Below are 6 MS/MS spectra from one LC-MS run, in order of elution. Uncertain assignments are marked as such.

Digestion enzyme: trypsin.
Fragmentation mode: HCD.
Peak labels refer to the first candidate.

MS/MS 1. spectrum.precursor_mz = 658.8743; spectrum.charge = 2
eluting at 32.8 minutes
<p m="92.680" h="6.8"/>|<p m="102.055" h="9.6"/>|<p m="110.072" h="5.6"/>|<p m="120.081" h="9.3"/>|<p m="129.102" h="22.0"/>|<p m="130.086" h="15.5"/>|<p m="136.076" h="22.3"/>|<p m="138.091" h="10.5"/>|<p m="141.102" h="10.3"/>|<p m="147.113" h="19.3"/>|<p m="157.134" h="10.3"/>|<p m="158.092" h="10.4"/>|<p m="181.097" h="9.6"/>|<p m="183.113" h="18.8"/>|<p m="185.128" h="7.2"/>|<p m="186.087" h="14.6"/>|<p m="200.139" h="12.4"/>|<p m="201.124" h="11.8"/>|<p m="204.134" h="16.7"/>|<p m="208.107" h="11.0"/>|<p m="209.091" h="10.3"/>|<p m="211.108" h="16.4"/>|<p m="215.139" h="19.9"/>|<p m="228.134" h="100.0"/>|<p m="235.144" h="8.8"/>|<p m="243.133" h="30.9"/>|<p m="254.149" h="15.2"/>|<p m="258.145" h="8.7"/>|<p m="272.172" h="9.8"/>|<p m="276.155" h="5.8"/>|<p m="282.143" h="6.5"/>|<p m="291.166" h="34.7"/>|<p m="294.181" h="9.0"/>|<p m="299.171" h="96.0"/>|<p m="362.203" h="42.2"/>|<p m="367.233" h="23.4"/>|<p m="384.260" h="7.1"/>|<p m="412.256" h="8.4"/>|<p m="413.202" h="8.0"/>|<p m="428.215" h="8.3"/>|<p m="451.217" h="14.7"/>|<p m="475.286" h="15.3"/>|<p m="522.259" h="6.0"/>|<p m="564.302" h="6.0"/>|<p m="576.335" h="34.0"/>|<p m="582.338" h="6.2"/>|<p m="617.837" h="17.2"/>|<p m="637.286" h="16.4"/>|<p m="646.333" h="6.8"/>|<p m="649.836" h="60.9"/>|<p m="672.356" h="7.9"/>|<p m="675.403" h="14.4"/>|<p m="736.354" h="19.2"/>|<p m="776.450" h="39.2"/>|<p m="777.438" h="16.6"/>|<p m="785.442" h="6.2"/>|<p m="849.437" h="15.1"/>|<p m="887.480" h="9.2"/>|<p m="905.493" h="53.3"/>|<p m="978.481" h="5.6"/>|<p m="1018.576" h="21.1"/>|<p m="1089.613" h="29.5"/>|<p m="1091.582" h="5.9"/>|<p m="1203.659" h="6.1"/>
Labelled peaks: no ion series assigned
First choice: not identified

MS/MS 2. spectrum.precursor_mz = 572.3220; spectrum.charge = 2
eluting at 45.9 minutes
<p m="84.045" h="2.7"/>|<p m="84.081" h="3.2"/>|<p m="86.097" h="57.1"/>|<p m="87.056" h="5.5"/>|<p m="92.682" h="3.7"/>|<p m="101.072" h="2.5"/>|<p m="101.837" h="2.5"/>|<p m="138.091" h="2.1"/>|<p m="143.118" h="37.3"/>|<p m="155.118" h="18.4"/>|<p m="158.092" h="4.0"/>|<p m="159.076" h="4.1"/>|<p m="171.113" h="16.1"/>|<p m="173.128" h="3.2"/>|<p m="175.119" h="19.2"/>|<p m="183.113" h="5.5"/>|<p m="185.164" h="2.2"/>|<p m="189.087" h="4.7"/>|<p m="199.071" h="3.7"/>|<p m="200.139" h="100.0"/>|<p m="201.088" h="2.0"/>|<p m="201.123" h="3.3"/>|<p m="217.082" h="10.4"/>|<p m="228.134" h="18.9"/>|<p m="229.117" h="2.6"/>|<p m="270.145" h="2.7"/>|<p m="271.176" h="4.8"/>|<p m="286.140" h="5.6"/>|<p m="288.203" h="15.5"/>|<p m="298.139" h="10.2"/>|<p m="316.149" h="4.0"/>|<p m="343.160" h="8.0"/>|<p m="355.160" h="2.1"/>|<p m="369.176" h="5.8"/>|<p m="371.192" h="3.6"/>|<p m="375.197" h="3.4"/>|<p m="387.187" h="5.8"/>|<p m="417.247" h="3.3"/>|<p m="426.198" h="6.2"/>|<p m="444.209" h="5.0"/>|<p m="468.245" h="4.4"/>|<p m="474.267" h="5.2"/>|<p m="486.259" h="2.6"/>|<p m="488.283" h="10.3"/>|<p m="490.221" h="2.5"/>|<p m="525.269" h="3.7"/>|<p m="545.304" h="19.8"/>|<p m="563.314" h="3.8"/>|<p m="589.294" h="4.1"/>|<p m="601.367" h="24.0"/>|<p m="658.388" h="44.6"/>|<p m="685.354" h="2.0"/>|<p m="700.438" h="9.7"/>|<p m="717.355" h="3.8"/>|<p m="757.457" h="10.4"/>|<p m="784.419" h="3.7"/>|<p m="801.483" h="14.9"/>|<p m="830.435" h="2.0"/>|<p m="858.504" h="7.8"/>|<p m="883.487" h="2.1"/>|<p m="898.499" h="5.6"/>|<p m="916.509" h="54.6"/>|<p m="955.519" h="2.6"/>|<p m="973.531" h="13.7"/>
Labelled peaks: 175.119 y1 +R; 288.203 y2 +L; 474.267 y3 +E[Carbamidomethyl]; 545.304 y4 +A; 658.388 y5 +L; 757.457 y6 +V; 858.504 y7 +T; 973.531 y8 +D; 171.113 b2 +GI; 286.140 b3 +D; 387.187 b4 +T; 486.259 b5 +V; 158.092 y1-NH3; 271.176 y2-NH3; 955.519 y8-H2O; 369.176 b4-H2O; 468.245 b5-H2O; 143.118 a2; 563.314 p-H2O^2; 173.128 TV-CO internal; 183.113 TV-H2O internal; 189.087 DT-CO internal; 199.071 DT-H2O internal; 201.123 TV internal; 217.082 DT internal; 229.117 ID internal; 298.139 DTV-H2O internal; 316.149 DTV internal; 371.192 LAE[Carbamidomethyl] internal; 86.097 imm. L/I
First choice: GIDTVLAE[Carbamidomethyl]LR 70%; or none of these 30%

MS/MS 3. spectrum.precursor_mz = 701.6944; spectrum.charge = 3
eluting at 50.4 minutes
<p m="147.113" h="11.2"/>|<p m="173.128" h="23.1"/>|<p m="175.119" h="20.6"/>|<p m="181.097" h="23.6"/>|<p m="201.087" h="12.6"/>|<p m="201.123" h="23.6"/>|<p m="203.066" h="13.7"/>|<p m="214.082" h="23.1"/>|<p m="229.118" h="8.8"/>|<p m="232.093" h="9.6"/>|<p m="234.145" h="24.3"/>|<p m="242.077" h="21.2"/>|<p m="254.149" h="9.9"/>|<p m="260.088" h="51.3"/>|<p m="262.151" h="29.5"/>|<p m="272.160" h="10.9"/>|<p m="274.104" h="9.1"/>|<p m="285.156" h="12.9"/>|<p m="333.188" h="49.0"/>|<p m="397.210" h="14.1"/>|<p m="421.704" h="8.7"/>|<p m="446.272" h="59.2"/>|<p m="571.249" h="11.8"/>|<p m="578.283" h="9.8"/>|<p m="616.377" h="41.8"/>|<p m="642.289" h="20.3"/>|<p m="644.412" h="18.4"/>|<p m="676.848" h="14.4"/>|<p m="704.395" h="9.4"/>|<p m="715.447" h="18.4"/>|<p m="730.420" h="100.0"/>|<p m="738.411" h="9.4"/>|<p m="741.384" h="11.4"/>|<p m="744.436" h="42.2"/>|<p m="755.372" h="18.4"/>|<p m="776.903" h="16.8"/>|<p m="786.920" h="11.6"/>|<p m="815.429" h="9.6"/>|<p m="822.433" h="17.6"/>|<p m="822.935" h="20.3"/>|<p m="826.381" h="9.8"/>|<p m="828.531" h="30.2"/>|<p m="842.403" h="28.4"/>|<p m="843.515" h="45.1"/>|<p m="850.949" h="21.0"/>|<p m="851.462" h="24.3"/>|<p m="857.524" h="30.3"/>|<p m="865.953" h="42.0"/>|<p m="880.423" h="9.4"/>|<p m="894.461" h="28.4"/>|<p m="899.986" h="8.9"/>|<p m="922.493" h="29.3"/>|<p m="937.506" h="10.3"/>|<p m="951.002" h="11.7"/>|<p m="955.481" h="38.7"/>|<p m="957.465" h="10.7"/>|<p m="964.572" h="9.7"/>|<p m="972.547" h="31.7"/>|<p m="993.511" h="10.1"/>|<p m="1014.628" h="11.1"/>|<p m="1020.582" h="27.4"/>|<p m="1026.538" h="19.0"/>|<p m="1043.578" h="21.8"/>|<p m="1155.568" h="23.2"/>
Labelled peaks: 147.113 y1 +K; 234.145 y2 +S; 397.210 y3 +Y; 738.411 y6 +VEL; 964.572 y8 +LI; 786.920 y13^2; 822.433 y14^2 +A; 865.953 y15^2 +S; 922.493 y16^2 +L; 260.088 b2 +[Carbamidomethyl]-SD; 242.077 b2-H2O; 232.093 a2; 822.935 y14^2 iso1
First choice: [Carbamidomethyl]-SDLSADINEHLIVELYSK 60%; or SD[Carbamidomethyl]LSADINEHLIVELYSK 15%; or none of these 25%
Positional isomers that this scan does not fully resolve.

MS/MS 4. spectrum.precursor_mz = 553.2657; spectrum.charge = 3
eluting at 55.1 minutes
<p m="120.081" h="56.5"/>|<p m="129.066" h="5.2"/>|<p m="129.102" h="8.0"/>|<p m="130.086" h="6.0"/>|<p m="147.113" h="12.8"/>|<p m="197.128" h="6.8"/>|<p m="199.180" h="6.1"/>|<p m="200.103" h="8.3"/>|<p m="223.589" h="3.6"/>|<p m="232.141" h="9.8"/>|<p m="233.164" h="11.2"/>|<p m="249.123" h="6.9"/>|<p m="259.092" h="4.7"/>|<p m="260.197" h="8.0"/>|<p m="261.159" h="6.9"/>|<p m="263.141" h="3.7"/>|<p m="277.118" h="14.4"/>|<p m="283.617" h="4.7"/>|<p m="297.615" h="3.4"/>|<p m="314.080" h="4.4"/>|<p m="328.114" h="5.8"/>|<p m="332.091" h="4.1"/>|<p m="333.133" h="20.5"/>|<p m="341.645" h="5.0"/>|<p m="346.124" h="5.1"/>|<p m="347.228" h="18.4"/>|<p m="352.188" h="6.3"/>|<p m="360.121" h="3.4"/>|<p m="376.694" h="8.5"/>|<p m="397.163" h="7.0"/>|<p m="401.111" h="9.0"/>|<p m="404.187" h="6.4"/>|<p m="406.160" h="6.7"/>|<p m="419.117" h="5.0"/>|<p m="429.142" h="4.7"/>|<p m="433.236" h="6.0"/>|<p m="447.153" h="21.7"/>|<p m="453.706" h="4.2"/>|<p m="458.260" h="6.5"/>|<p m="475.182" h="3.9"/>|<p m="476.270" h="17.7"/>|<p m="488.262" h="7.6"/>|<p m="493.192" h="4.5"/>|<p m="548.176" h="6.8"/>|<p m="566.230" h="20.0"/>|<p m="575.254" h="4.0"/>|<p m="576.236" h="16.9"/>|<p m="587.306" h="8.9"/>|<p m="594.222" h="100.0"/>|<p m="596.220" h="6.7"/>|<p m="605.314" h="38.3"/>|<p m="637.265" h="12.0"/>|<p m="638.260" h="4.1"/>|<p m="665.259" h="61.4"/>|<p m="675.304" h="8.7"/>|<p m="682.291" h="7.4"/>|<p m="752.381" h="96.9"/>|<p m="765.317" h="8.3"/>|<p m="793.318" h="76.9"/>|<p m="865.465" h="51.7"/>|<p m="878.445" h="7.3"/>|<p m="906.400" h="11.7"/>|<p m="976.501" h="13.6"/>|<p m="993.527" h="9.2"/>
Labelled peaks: 147.113 y1 +K; 260.197 y2 +L; 347.228 y3 +S; 476.270 y4 +E; 605.314 y5 +E; 752.381 y6 +F; 376.694 y6^2; 865.465 y7 +L; 433.236 y7^2; 993.527 y8 +Q; 360.121 b3 +M[Oxidation]TE[Dehydrated]; 447.153 b4 +S; 594.222 b5 +F; 665.259 b6 +A; 793.318 b7 +Q; 906.400 b8 +L; 129.102 y1-H2O; 130.086 y1-NH3; 458.260 y4-H2O; 587.306 y5-H2O; 976.501 y8-NH3; 488.262 y8-H2O^2; 429.142 b4-H2O; 566.230 a5; 637.265 a6; 200.103 AQ internal; 233.164 LF-CO internal; 249.123 FE-CO internal; 259.092 EE internal; 261.159 LF internal; 277.118 FE internal; 328.114 EES-H2O internal; 346.124 EES internal; 406.160 FEE internal; 493.192 FEES internal; 120.081 imm. F
First choice: M[Oxidation]TE[Dehydrated]SFAQLFEESLK 40%; or M[Oxidation]T[Dehydrated]ESFAQLFEESLK 30%; or M[Oxidation]TES[Dehydrated]FAQLFEESLK 20%
Positional isomers that this scan does not fully resolve.

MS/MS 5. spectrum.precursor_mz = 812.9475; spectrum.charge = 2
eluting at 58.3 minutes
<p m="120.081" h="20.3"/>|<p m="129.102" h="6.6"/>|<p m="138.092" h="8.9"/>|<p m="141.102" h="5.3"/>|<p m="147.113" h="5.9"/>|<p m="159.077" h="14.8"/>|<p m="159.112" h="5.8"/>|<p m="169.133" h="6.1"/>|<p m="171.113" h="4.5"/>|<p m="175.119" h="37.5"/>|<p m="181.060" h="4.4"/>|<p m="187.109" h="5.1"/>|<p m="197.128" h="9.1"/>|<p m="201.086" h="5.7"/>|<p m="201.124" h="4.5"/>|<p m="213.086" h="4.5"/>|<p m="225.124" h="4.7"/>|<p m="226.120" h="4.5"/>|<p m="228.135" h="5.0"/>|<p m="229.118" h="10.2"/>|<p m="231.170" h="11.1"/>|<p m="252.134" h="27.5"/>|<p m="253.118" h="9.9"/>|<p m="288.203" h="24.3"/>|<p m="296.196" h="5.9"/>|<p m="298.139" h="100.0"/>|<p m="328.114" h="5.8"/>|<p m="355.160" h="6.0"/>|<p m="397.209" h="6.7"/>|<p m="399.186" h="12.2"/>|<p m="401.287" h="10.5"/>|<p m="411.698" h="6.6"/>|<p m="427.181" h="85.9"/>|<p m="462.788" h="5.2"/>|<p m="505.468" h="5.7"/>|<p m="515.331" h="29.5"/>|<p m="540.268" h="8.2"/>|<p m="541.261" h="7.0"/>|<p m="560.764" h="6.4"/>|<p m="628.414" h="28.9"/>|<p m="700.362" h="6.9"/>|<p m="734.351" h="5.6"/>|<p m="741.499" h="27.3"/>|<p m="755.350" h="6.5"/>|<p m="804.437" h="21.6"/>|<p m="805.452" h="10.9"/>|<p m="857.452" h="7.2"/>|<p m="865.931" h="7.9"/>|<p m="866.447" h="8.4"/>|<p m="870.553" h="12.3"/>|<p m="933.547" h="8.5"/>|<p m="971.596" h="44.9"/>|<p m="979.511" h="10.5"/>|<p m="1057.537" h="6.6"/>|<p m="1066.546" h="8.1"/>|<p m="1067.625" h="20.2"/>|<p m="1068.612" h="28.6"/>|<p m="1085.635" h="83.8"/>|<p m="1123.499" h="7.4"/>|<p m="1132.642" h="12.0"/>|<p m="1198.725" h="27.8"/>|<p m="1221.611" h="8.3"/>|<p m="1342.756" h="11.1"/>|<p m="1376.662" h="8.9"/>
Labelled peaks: 175.119 y1 +R; 288.203 y2 +L; 401.287 y3 +L; 515.331 y4 +N; 628.414 y5 +L; 741.499 y6 +L; 870.553 y7 +E; 971.596 y8 +T; 1085.635 y9 +N; 1198.725 y10 +L; 187.109 b2 +SV; 298.139 b3 +E[Dehydrated]; 427.181 b4 +E; 540.268 b5 +L; 755.350 b7 +NT; 1067.625 y9-H2O; 1068.612 y9-NH3; 159.112 a2; 399.186 a4; 804.437 p-NH3^2; 228.135 LN internal
First choice: SVE[Dehydrated]ELNTELLNLLR 80%; or none of these 20%

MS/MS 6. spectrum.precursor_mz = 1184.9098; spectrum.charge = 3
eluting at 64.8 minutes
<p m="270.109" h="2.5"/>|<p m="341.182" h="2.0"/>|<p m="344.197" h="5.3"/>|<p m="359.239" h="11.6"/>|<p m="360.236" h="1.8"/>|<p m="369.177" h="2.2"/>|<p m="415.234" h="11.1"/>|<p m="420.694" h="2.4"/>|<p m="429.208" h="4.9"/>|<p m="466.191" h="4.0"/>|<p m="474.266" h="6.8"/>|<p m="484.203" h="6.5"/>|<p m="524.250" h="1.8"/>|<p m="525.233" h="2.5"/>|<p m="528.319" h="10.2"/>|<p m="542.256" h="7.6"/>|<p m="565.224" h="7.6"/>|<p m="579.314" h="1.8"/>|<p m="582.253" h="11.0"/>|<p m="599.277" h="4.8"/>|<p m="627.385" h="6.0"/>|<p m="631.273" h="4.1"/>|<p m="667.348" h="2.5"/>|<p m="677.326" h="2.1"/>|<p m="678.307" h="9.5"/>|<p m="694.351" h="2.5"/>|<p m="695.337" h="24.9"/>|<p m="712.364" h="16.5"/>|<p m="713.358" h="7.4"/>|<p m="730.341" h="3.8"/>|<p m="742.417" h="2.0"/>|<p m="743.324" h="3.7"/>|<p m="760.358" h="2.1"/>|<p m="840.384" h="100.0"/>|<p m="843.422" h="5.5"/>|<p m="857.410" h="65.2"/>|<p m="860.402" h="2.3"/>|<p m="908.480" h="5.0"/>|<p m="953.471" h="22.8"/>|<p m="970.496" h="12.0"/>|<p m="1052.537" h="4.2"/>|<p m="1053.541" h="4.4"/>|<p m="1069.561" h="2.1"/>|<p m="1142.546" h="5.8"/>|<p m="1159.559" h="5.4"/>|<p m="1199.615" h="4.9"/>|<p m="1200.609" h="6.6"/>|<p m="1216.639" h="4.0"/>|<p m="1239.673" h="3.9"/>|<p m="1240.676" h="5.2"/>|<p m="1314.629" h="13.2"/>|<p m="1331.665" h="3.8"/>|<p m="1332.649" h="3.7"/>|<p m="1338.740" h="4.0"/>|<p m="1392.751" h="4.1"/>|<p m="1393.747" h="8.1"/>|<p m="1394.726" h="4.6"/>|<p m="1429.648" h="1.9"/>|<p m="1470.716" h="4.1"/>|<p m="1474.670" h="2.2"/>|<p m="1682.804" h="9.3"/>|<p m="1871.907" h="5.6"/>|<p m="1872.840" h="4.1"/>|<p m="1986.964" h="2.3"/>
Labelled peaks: no ion series assigned
First choice: no reliable match